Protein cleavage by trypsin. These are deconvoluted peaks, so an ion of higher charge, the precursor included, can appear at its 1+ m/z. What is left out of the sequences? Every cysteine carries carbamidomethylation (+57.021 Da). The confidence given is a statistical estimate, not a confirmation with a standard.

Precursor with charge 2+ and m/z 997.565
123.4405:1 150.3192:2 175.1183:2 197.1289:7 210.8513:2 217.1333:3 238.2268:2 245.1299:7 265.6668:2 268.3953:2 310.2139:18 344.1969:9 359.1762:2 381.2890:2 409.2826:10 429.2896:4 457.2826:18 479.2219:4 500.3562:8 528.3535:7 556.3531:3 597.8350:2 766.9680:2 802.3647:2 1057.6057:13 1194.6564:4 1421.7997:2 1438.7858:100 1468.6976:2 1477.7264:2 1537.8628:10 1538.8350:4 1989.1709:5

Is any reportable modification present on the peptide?
No, none.

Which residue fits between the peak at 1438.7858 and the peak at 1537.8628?
Between the peaks lies a gap of 99.0770, matching valine (V), for which the residue mass is 99.0684.

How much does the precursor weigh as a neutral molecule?
Applying (m/z − 1.00728) × 2 yields 1993.115 Da.

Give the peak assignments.
y1	175.1183
int. PV	197.1289
a2	217.1333
b2	245.1299
int. PVL	310.2139
b3	344.1969
int. PVLV	409.2826
a4	429.2896
b4	457.2826
y4	500.3562
a5	528.3535
b5	556.3531
y10^2	597.8350
y9	1057.6057
y10	1194.6564
y12	1438.7858
y13	1537.8628

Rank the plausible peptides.
FPVLVPFHSLNQDLLVR (0.99)

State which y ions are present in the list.
y1, y4, y9, y10, y12 and y13.